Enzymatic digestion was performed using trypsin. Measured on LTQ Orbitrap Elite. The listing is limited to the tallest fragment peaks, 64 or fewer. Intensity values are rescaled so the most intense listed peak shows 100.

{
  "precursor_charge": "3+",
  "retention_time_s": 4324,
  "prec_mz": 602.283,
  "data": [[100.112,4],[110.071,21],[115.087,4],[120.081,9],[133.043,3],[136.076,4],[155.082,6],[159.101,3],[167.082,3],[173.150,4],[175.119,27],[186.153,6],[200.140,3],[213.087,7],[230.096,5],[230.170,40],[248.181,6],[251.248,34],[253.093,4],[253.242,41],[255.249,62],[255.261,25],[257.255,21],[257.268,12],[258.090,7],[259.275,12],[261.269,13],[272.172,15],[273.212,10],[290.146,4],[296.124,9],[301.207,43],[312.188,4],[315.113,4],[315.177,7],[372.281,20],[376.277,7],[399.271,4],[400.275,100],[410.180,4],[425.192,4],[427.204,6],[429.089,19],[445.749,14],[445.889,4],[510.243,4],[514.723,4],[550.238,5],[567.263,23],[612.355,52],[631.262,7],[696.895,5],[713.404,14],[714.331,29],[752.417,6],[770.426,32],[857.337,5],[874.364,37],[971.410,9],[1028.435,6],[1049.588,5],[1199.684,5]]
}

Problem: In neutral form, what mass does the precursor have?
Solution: 1803.827 Da, which is the difference m/z − 1.00728 multiplied by 3.

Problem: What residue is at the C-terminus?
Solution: Arginine [R].

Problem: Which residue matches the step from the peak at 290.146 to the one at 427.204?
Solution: They sit 137.058 apart, and that matches histidine (H) (residue mass 137.059).

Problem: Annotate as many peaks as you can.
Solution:
- 175.119: y_1
- 290.146: y_2
- 427.204: y_3
- 631.262: y_5
- 301.207: b_1
- 400.275: b_2
- 612.355: b_4
- 713.404: b_5
- 770.426: b_6
- 410.180: y_3-NH3
- 510.243: y_4-CH4SO
- 567.263: y_5-CH4SO
- 714.331: y_6-CH4SO
- 874.364: y_7-CH4SO
- 971.410: y_8-CH4SO
- 1028.435: y_9-CH4SO
- 752.417: b_6-H2O
- 273.212: a_1
- 372.281: a_2
- 315.113: int. GPC(+57.02)
- 110.071: immonium H
- 120.081: immonium F
- 133.043: immonium C(cam)
- 230.170: intact tag

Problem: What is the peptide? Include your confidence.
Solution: (+229.16)-AVPDTGPC(+57.02)FGM(+15.99)HDR
Confidence: almost certain

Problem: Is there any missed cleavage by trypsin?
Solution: Missed cleavages: none.

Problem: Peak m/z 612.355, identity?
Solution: Assignment for m/z 612.355: b_4, i.e. the first 4 residues (AVPD), charge 1+.

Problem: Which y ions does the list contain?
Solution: y1, y2, y3 and y5.